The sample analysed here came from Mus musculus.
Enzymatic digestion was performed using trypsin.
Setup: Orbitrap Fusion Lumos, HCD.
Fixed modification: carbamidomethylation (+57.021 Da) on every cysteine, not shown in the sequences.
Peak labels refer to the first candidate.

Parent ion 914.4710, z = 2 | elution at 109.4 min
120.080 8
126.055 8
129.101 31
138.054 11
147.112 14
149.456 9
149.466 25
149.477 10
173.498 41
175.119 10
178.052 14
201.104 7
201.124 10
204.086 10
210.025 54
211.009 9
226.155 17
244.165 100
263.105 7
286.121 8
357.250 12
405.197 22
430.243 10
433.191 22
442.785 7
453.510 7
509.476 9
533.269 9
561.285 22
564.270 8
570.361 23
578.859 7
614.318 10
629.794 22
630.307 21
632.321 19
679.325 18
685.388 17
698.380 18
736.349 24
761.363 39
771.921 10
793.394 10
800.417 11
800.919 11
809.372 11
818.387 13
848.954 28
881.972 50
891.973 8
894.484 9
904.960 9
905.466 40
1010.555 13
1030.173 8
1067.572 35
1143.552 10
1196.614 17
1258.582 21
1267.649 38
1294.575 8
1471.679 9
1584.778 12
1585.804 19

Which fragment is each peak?
ion	m/z
y1	147.112
y2	244.165
y3	357.250
y5	570.361
y6	685.388
y9	1010.555
y10	1067.572
y11	1196.614
y12	1267.649
y13++	698.380
y14++	771.921
y15++	800.417
y16++	848.954
b3	286.121
b4	433.191
b5	561.285
b6	632.321
b7	761.363
b8	818.387
b11	1143.552
b12	1258.582
b12++	629.794
b13++	679.325
b14	1471.679
b14++	736.349
b15	1584.778
y1-H2O	129.101
y2-H2O	226.155
b6-H2O	614.318
a2	201.104
a4	405.197
p-H2O++	905.466
int(PGFK)	430.243
imm. F	120.080
y15++ isotope	800.919

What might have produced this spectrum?
MPGFKAEGPEVDVNLPK (prob. 99%)